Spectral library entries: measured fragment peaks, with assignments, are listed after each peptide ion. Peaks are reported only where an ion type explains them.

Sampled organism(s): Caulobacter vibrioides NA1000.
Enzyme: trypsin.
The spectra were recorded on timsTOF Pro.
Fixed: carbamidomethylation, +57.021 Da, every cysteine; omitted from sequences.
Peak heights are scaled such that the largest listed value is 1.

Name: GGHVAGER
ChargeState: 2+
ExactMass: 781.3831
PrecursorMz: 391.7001
mz: [237.1324, 252.1074, 323.1823, 344.1605, 351.1731, 361.1816, 415.1942, 432.2199, 513.2798, 514.2607, 531.2885, 608.2734, 668.3444]
height: [0.02, 0.15, 0.04, 0.03, 0.02, 0.13, 0.04, 0.96, 0.02, 0.10, 1.00, 0.03, 0.06]
label: ["int(HV)", "b3", "a4", "y3-NH3", "b4", "y3", "y4-NH3", "y4", "y5-H2O", "y5-NH3", "y5", "b7", "y6"]
Estimated confidence: high

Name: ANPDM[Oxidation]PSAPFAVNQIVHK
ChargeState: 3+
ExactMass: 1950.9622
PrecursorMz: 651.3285
mz: [256.1317, 284.1690, 360.1232, 381.1376, 383.2423, 544.2037, 568.3200, 576.8344, 612.3459, 615.2437, 624.3829, 695.8694, 738.4268, 837.4954, 908.5256, 1055.5876, 1152.6589, 1407.7737, 1702.8884, 1766.8967]
height: [0.06, 0.13, 0.32, 0.10, 0.13, 0.28, 0.12, 0.20, 0.06, 0.76, 0.25, 0.06, 0.89, 0.47, 0.60, 0.15, 0.12, 0.33, 0.14, 1.00]
label: ["int(PSA)", "y2", "int(PDM[Oxidation])", "b4-NH3", "y3", "int(PDM[Oxidation]PS)", "y10-NH3^2", "y10^2", "y11^2", "int(PDM[Oxidation]PSA)", "y5", "y13-NH3^2", "y6", "y7", "y8", "y9", "y10", "y13", "y16-CH4SO", "y16"]
Estimated confidence: high

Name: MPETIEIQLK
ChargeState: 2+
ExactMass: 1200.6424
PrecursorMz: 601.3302
mz: [227.1021, 229.1006, 260.1926, 328.1484, 358.1445, 371.1909, 371.2277, 459.1897, 501.3410, 526.8064, 544.2820, 554.2723, 572.2793, 630.3807, 683.3647, 743.4655, 844.5142, 973.5609, 1070.6124, 1201.6490]
height: [0.06, 0.03, 0.03, 0.11, 0.14, 0.03, 0.03, 0.04, 0.09, 0.25, 0.04, 0.04, 0.08, 0.20, 0.03, 0.23, 0.34, 0.31, 0.94, 1.00]
label: ["int(PE)", "b2", "y2", "int(PET)", "b3", "int(EIQ)", "y3-NH3", "b4", "y4", "y9-H2O^2", "a5", "b5-H2O", "b5", "y5", "int(PETIEI)", "y6", "y7", "y8", "y9", "prec"]
Estimated confidence: high